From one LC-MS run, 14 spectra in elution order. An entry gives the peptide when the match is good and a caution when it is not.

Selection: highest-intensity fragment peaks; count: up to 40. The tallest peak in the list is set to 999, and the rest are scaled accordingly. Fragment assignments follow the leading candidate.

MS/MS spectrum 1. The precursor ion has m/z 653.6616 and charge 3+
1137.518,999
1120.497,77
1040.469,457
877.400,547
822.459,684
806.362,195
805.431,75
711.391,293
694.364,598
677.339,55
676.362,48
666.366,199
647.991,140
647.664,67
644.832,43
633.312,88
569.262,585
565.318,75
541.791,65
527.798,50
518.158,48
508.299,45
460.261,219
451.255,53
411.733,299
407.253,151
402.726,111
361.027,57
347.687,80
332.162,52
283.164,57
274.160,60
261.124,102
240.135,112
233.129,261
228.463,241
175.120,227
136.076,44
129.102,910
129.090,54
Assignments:
  1137.52 y_9
  129.10 y_1-18
  822.46 b_7
  694.36 b_6
  569.26 y_9^2+
  877.40 y_7
  1040.47 y_8
  411.73 b_7^2+
  233.13 int(PY-28)
  460.26 b_8^2+
  666.37 a_6
  407.25 b_3
  647.99 parent-17^3+
  402.73 b_7-18^2+
  261.12 int(PY)
  633.31 y_10^2+
  347.69 b_6^2+
  1120.50 y_9-17
  565.32 b_5
  805.43 b_7-17
  647.66 parent-18^3+
  541.79 b_9^2+
  274.16 b_5-18^2+
  283.16 b_5^2+
  677.34 b_6-17
  451.26 b_8-18^2+
  508.30 b_4
  136.08 Y immonium
Top candidate: RIHTGEKPYQC[+31.9898]KVCHK
Match confidence: unlikely
Close rivals: RIHTGEKPYQCKVC[+31.9898]HK [unlikely]
The site of the modification is ambiguous.

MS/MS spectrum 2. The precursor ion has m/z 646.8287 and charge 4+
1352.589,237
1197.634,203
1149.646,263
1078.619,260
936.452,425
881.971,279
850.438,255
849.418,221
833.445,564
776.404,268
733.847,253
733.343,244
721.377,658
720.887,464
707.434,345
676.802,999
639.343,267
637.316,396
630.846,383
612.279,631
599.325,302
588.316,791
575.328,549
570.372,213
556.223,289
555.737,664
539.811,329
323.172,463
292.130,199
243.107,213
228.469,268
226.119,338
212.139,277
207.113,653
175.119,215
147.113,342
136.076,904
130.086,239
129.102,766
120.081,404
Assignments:
  136.08 Y immonium
  207.11 a_2
  120.08 F immonium
  599.33 y_10^2+
  850.44 y_7
  733.85 b_13-17^2+ iso1
  733.34 b_13-17^2+
  175.12 y_1
  1197.63 y_10
Top candidate: SFNQSSHLYAHLPIHTGEKPYR picked at isotope +2
Match confidence: possible
Close rivals: none

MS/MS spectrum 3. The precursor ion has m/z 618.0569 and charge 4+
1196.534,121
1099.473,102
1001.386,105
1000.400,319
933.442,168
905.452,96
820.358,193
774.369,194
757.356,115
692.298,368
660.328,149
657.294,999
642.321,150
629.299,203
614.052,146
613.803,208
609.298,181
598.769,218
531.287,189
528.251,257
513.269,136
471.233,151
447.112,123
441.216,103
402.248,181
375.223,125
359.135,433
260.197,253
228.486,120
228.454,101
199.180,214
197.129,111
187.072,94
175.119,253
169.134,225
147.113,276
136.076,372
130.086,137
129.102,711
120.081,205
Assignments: none made
Top candidate: no peptide assigned

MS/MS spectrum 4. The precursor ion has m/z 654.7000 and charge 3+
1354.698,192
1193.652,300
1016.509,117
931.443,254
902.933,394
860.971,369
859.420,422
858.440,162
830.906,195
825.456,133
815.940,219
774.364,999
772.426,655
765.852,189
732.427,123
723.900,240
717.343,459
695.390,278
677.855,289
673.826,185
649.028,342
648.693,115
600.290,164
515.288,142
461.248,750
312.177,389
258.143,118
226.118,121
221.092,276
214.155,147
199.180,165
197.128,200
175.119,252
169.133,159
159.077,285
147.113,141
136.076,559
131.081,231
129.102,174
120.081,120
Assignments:
  136.08 Y immonium
  860.97 y_15^2+
  649.03 parent-17^3+
  175.12 y_1
  723.90 y_12-17^2+
  214.16 a_2
  825.46 y_14^2+
  732.43 y_12^2+
  648.69 parent-18^3+
Top candidate: QIAADKQYK[+42.0470]GIVDCIVR
Match confidence: unlikely
Close rivals: QIAADK[+42.0470]QYKGIVDCIVR [unlikely]
The site of the modification is ambiguous.

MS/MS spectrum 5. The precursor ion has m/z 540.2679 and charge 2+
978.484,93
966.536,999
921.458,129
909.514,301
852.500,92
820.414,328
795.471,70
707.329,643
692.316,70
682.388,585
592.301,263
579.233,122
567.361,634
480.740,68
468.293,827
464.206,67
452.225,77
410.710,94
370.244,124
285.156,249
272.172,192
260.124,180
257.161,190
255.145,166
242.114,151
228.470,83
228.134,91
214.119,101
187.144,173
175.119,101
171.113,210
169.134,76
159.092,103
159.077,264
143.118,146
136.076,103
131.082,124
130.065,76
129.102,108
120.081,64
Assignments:
  707.33 y_5
  820.41 y_6
  159.08 b_2
  592.30 y_4
  260.12 b_3
  242.11 b_3-18
  921.46 y_7
  131.08 a_2
  129.10 y_1-18
  159.09 W immonium
  410.71 y_6^2+
  978.48 y_8
  452.23 y_7-18^2+
  480.74 y_8-18^2+
Top candidate: TGTLDCWRK
Match confidence: confident
Close rivals: none
Calculated monoisotopic mass: 1078.5230 Da
Precursor mass error: -1.6 ppm
Intensity explained: 31%

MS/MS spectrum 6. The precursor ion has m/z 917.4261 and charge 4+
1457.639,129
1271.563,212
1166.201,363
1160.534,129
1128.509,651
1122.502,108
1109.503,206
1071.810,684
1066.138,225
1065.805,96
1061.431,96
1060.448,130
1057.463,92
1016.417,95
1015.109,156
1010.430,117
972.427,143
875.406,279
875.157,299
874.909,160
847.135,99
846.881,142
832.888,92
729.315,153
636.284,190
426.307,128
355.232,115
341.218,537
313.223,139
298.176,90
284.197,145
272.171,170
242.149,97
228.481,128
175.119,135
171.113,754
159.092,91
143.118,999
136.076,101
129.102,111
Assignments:
  143.12 a_2
  171.11 b_2
  1071.81 y_28^3+
  1128.51 y_30^3+
  341.22 b_4
  1166.20 y_31^3+
  875.16 y_31^4+ iso1
  875.41 y_31^4+ iso2
  1109.50 y_29^3+
  874.91 y_31^4+
  1015.11 y_26^3+
  284.20 b_3
  175.12 y_1
  1060.45 y_19^2+
  1457.64 y_25^2+
  159.09 W immonium
Top candidate: AVIGIGIEEEDRKHTWM[+15.9949]EDAD[-18.0106]SCVAHNALECAR
Match confidence: unlikely
Close rivals: AVIGIGIEEEDRKHTWM[+15.9949]ED[-18.0106]ADSCVAHNALECAR [unlikely]; AVIGIGIEEEDRKHT[-18.0106]WM[+15.9949]EDADSCVAHNALECAR [unlikely]; AVIGIGIEEEDRKHTWM[+15.9949]EDADS[-18.0106]CVAHNALECAR [unlikely]
The site of the modification is ambiguous.

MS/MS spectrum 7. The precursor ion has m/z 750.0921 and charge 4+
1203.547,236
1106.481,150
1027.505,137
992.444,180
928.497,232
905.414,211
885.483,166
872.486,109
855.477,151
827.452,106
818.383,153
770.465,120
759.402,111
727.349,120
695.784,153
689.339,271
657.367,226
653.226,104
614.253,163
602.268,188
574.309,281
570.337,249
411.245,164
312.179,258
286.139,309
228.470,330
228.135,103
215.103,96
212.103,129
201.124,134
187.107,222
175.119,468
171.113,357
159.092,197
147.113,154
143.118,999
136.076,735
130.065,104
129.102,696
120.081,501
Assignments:
  143.12 a_2
  136.08 Y immonium
  120.08 F immonium
  175.12 y_1
  171.11 b_2
  286.14 b_3
  574.31 y_4
  689.34 y_5
  312.18 y_2
  1203.55 y_10
  187.11 int(DV-28)
  905.41 y_7
  602.27 y_10^2+
  992.44 y_8
  411.25 y_3
  818.38 y_6
  1106.48 y_9
  212.10 int(PN)
  653.23 b_6
  228.14 int(IN)
  215.10 int(DV)
Top candidate: GLDVEDVKFVINYDYPNSSEDYVHR plus an aluminium ion in place of three protons (+23.958 Da), site not determined
Match confidence: probable
Close rivals: none

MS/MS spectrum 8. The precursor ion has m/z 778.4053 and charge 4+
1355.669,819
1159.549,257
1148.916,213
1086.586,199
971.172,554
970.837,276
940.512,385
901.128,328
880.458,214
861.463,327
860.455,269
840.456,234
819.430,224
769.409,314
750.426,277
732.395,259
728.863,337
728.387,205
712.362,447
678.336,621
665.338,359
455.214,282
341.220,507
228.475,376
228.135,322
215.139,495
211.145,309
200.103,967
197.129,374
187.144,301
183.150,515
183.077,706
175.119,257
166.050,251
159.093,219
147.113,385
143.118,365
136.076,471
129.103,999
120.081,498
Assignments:
  129.10 y_1-18
  200.10 b_2
  1355.67 y_12
  183.08 b_2-17
  678.34 y_12^2+
  971.17 y_26^3+ iso1
  120.08 F immonium
  712.36 y_6
  147.11 y_1
  728.86 y_13^2+
  455.21 int(PLED)
  970.84 y_26^3+
  1159.55 y_10
  840.46 y_7
  819.43 y_22^3+
Top candidate: AQPLEDLAGLKELFQTPVCTDKPTTHEK picked at isotope +1
Match confidence: probable
Close rivals: none
Calculated monoisotopic mass: 3108.5802 Da
Intensity explained: 48%

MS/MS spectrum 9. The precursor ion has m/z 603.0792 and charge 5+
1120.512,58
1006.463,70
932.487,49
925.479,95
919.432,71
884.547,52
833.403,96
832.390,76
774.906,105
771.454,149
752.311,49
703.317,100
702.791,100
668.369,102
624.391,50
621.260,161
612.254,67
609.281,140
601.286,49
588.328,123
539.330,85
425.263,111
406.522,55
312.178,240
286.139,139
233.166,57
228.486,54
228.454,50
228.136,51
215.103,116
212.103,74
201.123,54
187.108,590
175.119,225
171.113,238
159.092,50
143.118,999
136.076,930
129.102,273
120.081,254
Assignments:
  143.12 a_2
  136.08 Y immonium
  187.11 int(DV-28)
  120.08 F immonium
  312.18 y_2
  171.11 b_2
  175.12 y_1
  609.28 y_10^2+
  286.14 b_3
  588.33 y_4
  215.10 int(DV)
  425.26 y_3
  832.39 y_6
  212.10 int(PN)
  919.43 y_7
  1006.46 y_8
  1120.51 y_9
  406.52 y_10^3+
  228.14 int(IN)
  752.31 b_7
Top candidate: GLDVEDVKFVINYDYPNSSEDYIHR with an aluminium ion in place of three protons (+23.958 Da); the site is not settled
Match confidence: probable
Close rivals: none

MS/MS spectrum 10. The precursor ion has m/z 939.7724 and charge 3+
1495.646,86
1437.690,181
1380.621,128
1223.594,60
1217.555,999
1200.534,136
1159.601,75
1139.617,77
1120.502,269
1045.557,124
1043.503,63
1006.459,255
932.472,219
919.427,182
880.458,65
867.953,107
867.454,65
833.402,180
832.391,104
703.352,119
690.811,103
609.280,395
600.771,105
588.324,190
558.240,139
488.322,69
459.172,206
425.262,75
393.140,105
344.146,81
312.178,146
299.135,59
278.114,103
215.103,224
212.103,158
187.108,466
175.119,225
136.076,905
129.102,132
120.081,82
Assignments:
  1217.56 y_10
  136.08 Y immonium
  187.11 a_2
  609.28 y_10^2+
  1120.50 y_9
  1006.46 y_8
  175.12 y_1
  215.10 b_2
  932.47 b_8
  459.17 b_4
  588.32 y_4
  919.43 y_7
  1437.69 b_12
  833.40 b_7
  212.10 int(PN)
  312.18 y_2
  558.24 b_5
  1200.53 y_10-17
  1380.62 y_11
  1045.56 b_9
  703.35 y_5
  600.77 y_10-17^2+
  393.14 int(NYD)
  832.39 y_6
  278.11 int(NY)
  690.81 y_11^2+
  1495.65 y_12
  120.08 F immonium
  344.15 b_3
  1159.60 b_10
  425.26 y_3
  488.32 int(KFVI)
  299.14 int(PNS)
Top candidate: DVEDVKFVINYDYPNSSEDYIHR
Match confidence: confident
Close rivals: none
Calculated monoisotopic mass: 2816.2930 Da
Precursor mass error: +0.9 ppm
Intensity explained: 92%

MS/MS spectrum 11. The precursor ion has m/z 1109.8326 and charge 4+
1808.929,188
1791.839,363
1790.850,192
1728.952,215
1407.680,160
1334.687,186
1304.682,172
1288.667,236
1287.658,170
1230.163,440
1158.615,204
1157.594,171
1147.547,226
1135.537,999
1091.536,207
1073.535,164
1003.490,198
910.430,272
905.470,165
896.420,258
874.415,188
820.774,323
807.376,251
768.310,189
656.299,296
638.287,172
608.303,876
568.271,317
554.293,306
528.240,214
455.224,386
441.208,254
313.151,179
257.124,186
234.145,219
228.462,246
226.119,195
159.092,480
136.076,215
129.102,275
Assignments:
  159.09 W immonium
  1230.16 y_22^2+
  129.10 y_1-18
  136.08 Y immonium
  1808.93 y_16
  874.42 b_16^2+
  1157.59 y_11
  1407.68 b_12
Top candidate: GYPHWPARVDEVPDGAVKPPTNKLPIFFFGTHETAFLGPK picked at isotope +3
Match confidence: possible
Close rivals: none

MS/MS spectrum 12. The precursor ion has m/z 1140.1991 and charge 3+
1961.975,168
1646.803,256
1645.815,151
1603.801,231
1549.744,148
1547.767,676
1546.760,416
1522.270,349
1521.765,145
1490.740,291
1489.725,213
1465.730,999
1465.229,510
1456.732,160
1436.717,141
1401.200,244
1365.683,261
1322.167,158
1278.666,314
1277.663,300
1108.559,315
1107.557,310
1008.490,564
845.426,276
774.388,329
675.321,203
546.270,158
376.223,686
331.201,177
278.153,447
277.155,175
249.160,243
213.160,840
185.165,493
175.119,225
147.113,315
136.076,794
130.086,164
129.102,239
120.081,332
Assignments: none made
Top candidate: unknown

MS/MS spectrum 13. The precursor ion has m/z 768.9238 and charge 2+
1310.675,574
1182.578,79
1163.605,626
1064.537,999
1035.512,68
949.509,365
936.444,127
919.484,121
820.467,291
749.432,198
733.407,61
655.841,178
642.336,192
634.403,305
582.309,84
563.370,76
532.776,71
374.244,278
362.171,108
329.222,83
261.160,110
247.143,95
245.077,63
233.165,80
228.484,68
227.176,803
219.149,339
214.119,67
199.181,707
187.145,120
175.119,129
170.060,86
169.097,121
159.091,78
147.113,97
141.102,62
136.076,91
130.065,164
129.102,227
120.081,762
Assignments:
  1064.54 y_9
  227.18 b_2
  120.08 F immonium
  199.18 a_2
  1163.61 y_10
  1310.68 y_11
  949.51 y_8
  219.15 int(FV-28)
  634.40 y_5
  820.47 y_7
  374.24 b_3
  129.10 y_1-18
  749.43 y_6
  655.84 y_11^2+
  261.16 int(LF)
  362.17 int(FVD)
  147.11 y_1
  247.14 int(FV)
  582.31 y_10^2+
  233.17 int(LF-28)
  563.37 y_4
  532.78 y_9^2+
  245.08 int(DE)
Top candidate: LLFVDEADAFLRK
Match confidence: confident
Close rivals: none
Calculated monoisotopic mass: 1535.8348 Da
Precursor mass error: -1.1 ppm
Intensity explained: 81%

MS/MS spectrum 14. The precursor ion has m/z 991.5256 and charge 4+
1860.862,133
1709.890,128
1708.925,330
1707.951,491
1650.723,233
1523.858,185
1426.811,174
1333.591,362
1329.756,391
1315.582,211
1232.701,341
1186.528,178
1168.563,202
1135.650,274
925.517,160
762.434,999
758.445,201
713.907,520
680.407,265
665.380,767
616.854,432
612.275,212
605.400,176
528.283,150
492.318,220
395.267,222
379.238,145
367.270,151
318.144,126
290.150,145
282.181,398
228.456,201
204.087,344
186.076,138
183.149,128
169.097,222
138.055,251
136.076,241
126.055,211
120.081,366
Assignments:
  762.43 y_15^2+
  665.38 y_13^2+
  713.91 y_14^2+
  1707.95 y_17
  616.85 y_12^2+
  282.18 int(LPA)
  1329.76 y_13
  120.08 F immonium
  1333.59 b_11
  1232.70 y_12
  1135.65 y_11
  680.41 y_6
  136.08 Y immonium
  1650.72 b_14
  395.27 int(LPAL)
  169.10 int(PA)
  492.32 int(PLPAL)
  612.28 b_5
  1315.58 b_11-18
  1523.86 y_15
  1186.53 b_10
  605.40 int(PLPALI)
  1426.81 y_14
  925.52 y_9
  528.28 int(PGYPL)
  1860.86 b_16
  318.14 int(PGY)
Top candidate: LTHMEPQDFSFPGYPLPALIPSPPPPPLGTSPPLTPR picked at isotope +1
Match confidence: probable
Close rivals: none
Calculated monoisotopic mass: 3961.0488 Da
Intensity explained: 77%

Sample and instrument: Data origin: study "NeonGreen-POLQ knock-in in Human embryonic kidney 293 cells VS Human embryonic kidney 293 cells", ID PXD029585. Organism of origin: Homo sapiens. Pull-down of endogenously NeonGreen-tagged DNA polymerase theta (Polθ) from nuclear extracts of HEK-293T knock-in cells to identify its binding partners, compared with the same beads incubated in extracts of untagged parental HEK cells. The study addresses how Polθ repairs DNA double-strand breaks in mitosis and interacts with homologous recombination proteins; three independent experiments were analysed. Nuclear extracts (5 mg) immunoprecipitated with mNeonGreen-Trap magnetic agarose beads, on-bead trypsin/LysC digestion, C18 StageTip desalting; label-free nanoLC-MS/MS on Orbitrap Exploris 480. Protein digestion was performed with trypsin. Acquired on Orbitrap Exploris 480 with HCD.